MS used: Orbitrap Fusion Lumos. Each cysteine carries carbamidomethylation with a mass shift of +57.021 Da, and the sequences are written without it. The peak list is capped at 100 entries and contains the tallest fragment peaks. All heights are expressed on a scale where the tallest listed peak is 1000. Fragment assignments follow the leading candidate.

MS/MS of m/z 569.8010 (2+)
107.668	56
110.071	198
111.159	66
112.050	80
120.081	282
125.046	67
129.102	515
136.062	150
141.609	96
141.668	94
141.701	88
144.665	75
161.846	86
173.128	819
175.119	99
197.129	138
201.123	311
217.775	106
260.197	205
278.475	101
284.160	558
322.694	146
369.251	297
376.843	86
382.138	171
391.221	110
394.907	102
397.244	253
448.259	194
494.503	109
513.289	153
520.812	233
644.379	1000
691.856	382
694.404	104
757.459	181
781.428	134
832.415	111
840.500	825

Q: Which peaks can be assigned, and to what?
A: y2 (260.197), y4 (448.259), y6 (644.379), y6^2 (322.694), y7 (757.459), b2 (201.123), b3 (382.138), y8-H3PO4 (840.500), b3-H3PO4 (284.160), b4-H3PO4 (397.244), b8-H3PO4 (781.428), a2 (173.128), precursor-H3PO4^2 (520.812), internal PV (197.129), internal PVGMK (513.289)

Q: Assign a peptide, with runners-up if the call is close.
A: SLT[Phospho]LPVGMKI
Probability: 0.90
Next best: S[Phospho]LTLPVGMKI [0.05]
Positional isomers that this scan does not fully resolve.

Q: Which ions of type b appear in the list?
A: b2 and b3.

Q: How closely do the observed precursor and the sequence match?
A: The m/z should be 569.8007 in theory, so the error is +0.5 ppm.

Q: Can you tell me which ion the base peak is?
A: m/z 644.379 is y6: the last 6 residues (PVGMKI), charge 1+.